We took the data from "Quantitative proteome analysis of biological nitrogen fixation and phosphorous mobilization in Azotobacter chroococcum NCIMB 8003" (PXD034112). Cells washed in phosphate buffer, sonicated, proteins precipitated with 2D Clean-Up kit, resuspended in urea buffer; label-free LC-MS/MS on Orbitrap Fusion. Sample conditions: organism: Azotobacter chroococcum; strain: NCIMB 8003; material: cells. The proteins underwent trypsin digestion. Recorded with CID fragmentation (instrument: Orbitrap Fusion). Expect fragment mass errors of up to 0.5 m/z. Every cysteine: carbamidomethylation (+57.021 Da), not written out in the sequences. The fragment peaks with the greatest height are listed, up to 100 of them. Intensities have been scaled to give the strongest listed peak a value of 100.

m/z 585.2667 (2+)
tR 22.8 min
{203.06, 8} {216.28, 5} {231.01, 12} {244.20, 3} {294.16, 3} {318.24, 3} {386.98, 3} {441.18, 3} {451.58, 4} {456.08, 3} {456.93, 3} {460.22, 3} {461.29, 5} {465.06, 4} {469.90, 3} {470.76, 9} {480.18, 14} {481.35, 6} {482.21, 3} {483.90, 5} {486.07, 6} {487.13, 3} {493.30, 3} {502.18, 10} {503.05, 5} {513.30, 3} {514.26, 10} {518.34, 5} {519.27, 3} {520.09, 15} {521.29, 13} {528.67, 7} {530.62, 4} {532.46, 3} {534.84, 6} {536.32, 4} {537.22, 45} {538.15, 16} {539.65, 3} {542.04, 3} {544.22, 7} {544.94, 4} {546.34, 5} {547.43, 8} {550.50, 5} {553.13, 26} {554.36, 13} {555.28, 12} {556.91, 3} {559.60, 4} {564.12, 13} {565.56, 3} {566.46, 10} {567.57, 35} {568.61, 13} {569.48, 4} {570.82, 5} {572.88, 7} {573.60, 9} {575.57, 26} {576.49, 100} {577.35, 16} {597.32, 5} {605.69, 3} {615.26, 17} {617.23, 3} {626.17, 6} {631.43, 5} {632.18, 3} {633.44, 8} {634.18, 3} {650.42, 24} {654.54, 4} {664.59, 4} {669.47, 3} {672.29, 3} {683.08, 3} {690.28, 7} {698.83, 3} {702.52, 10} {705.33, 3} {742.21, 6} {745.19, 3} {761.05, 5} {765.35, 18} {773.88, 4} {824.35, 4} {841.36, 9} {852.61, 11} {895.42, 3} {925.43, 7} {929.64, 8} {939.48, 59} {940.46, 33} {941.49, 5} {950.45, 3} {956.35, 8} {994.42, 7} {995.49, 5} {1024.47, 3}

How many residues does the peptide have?
The peptide has 11 residues.

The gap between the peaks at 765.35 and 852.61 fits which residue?
Delta = 87.26; match: serine (S) (residue mass 87.03).

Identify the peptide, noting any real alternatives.
TESSDLGGTM[+15.9949]R
ID confidence: very high, 99%
Other possibilities: nothing close

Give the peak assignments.
480.18 [y4], 537.22 [y5], 650.42 [y6], 765.35 [y7], 852.61 [y8], 939.48 [y9], 231.01 [b2], 318.24 [b3], 520.09 [b5], 690.28 [b7], 502.18 [b5-H2O], 615.26 [b6-H2O], 672.29 [b7-H2O], 203.06 [a2], 576.49 [parent-H2O++], 538.15 [y5 iso1], 940.46 [y9 iso1]

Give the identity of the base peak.
That peak, m/z 576.49, is parent-H2O++: the whole peptide after loss of water.

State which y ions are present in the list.
y4, y5, y6, y7, y8 and y9.

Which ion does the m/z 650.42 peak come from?
The signal at m/z 650.42 corresponds to y6, namely the last 6 residues (LGGTMR), charge 1+.